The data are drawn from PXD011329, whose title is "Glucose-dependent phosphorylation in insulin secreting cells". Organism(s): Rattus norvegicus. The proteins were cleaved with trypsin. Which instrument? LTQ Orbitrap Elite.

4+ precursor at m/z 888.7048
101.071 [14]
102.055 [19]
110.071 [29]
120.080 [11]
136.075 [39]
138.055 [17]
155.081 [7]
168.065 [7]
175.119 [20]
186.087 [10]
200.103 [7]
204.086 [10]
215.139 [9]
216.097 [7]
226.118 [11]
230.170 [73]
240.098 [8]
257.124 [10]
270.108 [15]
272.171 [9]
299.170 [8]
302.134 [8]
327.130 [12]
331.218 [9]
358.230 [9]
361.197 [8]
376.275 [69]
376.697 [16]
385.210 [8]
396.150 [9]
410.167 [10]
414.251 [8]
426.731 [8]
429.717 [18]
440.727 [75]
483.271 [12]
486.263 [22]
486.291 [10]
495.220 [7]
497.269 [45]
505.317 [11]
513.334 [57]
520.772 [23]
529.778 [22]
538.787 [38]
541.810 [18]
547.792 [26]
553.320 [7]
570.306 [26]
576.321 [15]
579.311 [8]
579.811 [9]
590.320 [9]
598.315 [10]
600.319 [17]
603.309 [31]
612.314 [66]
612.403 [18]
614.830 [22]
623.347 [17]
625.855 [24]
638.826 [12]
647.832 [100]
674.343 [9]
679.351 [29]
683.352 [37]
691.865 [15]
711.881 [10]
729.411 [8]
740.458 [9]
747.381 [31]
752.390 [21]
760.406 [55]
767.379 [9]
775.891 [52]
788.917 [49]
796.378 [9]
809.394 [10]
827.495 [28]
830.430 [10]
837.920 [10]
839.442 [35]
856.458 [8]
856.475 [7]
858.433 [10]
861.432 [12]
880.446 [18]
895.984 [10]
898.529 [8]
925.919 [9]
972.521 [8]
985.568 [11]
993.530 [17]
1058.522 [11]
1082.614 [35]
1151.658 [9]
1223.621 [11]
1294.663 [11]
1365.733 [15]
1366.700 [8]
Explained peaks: 101.071 imm. Q, 102.055 imm. E, 110.071 imm. H, 155.081 internal GP, 186.087 internal QG, 200.103 internal AQ, 215.139 internal LT, 216.097 internal SQ, 230.170 tag ion, 257.124 internal AQG, 270.108 internal PGD, 299.170 internal QGI, 302.134 internal TEA, 327.130 internal GPGD, 358.230 b1+, 376.275 y1+, 376.697 b4++, 414.251 y5++, 440.727 b5++, 486.291 b2+, 497.269 b6++, 513.334 y2+, 538.787 b7-H2O++, 541.810 y8++, 547.792 b7++, 576.321 y9-H3PO4++, 603.309 b8-H2O++, 612.314 b8++, 612.403 y3+, 623.347 b3+, 625.855 y10-H3PO4++, 638.826 b9-H2O++, 647.832 b9++, 674.343 b10-H2O++, 683.352 b10++, 711.881 y12-H3PO4++, 740.458 y4+, 747.381 b11++, 752.390 b4+, 760.406 y13-H3PO4++, 767.379 b12-NH3++, 775.891 b12++, 788.917 y14-H3PO4++, 809.394 y13++, 827.495 y5+, 839.442 y15-H3PO4++, 880.446 b5+, 895.984 y16-H3PO4++, 898.529 y6+, 985.568 y7+, 993.530 b6+, 1082.614 y8+, 1223.621 b8+, 1294.663 b9+, 1365.733 y11-H3PO4+
Shortlist:
- (+229.16)-QQHEQLTEAAQGILTGPGDVS(+79.97)PSASQVHK(+229.16) (firm, 99%)
PTMs: a TMT 6/10/11-plex tag on the N-terminus, phosphorylation on S21 and a TMT 6/10/11-plex tag on K29; Monoisotopic mass: 3550.7823 Da; Mass error: +2.2 ppm; Backbone bonds with an ion: 21 of 28; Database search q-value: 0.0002; Protein's organism: Rattus norvegicus